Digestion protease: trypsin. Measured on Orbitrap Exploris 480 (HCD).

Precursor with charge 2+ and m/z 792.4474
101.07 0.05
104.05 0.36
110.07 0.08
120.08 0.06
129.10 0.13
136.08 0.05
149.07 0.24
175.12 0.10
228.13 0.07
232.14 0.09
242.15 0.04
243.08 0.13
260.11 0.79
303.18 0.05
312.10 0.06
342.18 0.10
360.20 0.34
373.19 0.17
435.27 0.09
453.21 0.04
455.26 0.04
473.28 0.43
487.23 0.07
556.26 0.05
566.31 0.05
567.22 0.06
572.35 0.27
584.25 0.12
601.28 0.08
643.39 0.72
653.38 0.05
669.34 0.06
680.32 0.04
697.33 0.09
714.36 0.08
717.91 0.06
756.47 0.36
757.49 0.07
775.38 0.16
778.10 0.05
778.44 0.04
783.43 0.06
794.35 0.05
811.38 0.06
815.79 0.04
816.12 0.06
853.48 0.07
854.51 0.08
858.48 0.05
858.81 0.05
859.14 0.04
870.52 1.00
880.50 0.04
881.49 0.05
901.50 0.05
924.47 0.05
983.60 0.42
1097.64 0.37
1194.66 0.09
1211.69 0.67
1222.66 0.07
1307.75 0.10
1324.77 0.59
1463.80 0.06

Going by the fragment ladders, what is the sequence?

Precursor record: m/z 792.4474 | charge 2+ | neutral mass 1582.880 Da.

For the y series, read from the C-terminus and start from water plus a proton (19.018):
y1 175.12: +156.10 = R
y2 232.14: +57.02 = G
y3 303.18: +71.04 = A
y4 360.20: +57.02 = G
y5 473.28: +113.08 = L/I
y6 572.35: +99.07 = V
y7 643.39: +71.04 = A
y8 756.47: +113.08 = L/I
y9 870.52: +114.05 = N
y10 983.60: +113.08 = L/I
y11 1097.64: +114.04 = N
y12 1211.69: +114.05 = N
y13 1324.77: +113.08 = L/I
From the final y ion to the whole peptide (MH+): 259.12 = a gap consistent with C + R, or K + M, or M + Q

For the b series, read from the N-terminus and start from a proton (1.007):
b2 260.11: +259.10 = a gap consistent with C + R, or M + Q
b3 373.19: +113.08 = L/I
b4 487.23: +114.04 = N
b5 601.28: +114.05 = N
b6 714.36: +113.08 = L/I

These steps get as far as {259.10}LNNLNLAVLGAGR, leaving the gaps open. L is written for L/I.

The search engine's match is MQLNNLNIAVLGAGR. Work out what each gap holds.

Gap 259.10 -> MQ (259.099)
Whole peptide: calculated 1582.861 Da, measured 1582.880.

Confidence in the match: 0.90
Annotated peaks:
175.12  y(1)+ +R
232.14  y(2)+ +G
303.18  y(3)+ +A
360.20  y(4)+ +G
473.28  y(5)+ +L
572.35  y(6)+ +V
643.39  y(7)+ +A
756.47  y(8)+ +I
870.52  y(9)+ +N
983.60  y(10)+ +L
1097.64  y(11)+ +N
1211.69  y(12)+ +N
1324.77  y(13)+ +L
260.11  b(2)+ +MQ
373.19  b(3)+ +L
487.23  b(4)+ +N
601.28  b(5)+ +N
714.36  b(6)+ +L
853.48  y(9)-NH3+
1194.66  y(12)-NH3+
1307.75  y(13)-NH3+
243.08  b(2)-NH3+
584.25  b(5)-NH3+
697.33  b(6)-NH3+
811.38  b(7)-NH3+
924.47  b(8)-NH3+
783.43  parent-H2O++
228.13  int. LN
242.15  int. QL
342.18  int. LNN
455.26  int. LNNL
101.07  Q immonium
104.05  M immonium